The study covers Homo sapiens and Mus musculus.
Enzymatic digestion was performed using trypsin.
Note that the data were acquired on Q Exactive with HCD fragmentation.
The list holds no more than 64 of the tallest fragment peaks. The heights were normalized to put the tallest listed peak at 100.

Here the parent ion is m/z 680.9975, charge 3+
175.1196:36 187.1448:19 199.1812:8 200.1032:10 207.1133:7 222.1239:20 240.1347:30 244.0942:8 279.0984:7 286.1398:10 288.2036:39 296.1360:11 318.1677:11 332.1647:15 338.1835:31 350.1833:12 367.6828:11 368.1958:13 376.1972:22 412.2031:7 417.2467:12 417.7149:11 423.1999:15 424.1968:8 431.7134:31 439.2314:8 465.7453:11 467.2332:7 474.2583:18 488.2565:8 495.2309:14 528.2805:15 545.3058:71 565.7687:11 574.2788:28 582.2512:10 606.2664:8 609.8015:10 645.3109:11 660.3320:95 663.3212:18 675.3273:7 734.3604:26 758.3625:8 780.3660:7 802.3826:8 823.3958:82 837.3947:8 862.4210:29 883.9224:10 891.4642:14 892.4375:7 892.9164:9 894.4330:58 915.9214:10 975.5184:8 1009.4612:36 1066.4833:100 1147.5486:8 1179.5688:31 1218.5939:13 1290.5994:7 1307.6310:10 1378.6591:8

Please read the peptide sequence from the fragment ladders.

The neutral mass calculated from the precursor m/z 680.9975 and charge 3+ is 2039.971 Da.

y ladder, starting at 19.018 for water plus a proton, read from the C-terminus:
y1 175.1196: +156.1018 = R
y2 288.2036: +113.0840 = L/I
y3 417.2467: +129.0431 = E
y4 545.3058: +128.0591 = Q
y5 660.3320: +115.0262 = D
y6 823.3958: +163.0638 = Y
y7 894.4330: +71.0372 = A
y8 1009.4612: +115.0282 = D
y9 1066.4833: +57.0221 = G
y10 1179.5688: +113.0855 = L/I
y11 1307.6310: +128.0622 = Q
y12 1378.6591: +71.0281 = A
How far from the last y ion to MH+? 662.32 = an open gap

b series, read from the N-terminus, beginning at a proton (1.007):
b? 240.1347: +239.1274 = an open gap
b? 368.1958: +128.0611 = Q
b? 439.2314: +71.0356 = A
b? 663.3212: +224.0898 = possibly H + S (order not shown)
b? 734.3604: +71.0392 = A
b? 862.4210: +128.0606 = Q
b? 1147.5486: +285.1276 = possibly E + R (order not shown)
b? 1218.5939: +71.0453 = A

Result: <gap 239.1274>QA<gap 224.0898>AQLGDAYDQELR, incomplete where a mass is shown. Read L as L or I.

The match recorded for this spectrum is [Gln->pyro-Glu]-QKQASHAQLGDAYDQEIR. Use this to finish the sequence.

The gap of 239.1274 is [Gln->pyro-Glu]-QK, calculated 239.127.
The gap of 224.0898 is SH, calculated 224.091.
Calculated mass 2039.966 Da; observed 2039.971 Da.

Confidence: firm
Assignments:
175.1196	y1+
200.1032	int QA
222.1239	b2-H2O+
240.1347	b2+
244.0942	int DQ
279.0984	int YD
286.1398	int LGD
288.2036	y2+
296.1360	int ASH
332.1647	b6++
350.1833	b3-H2O+
367.6828	b7++
368.1958	b3+
412.2031	y6++
417.2467	y3+
423.1999	b8-NH3++
424.1968	int QASH
431.7134	b8++
439.2314	b4+
488.2565	b9++
528.2805	y4-NH3+
545.3058	y4+
565.7687	b11-NH3++
574.2788	b11++
609.8015	b12++
645.3109	b6-H2O+
660.3320	y5+
663.3212	b6+
675.3273	p-NH3+++
734.3604	b7+
758.3625	y13++
823.3958	y6+
837.3947	y15++
862.4210	b8+
892.9164	y16-NH3++
894.4330	y7+
1009.4612	y8+
1066.4833	y9+
1147.5486	b11+
1179.5688	y10+
1218.5939	b12+
1290.5994	y11-NH3+
1307.6310	y11+
1378.6591	y12+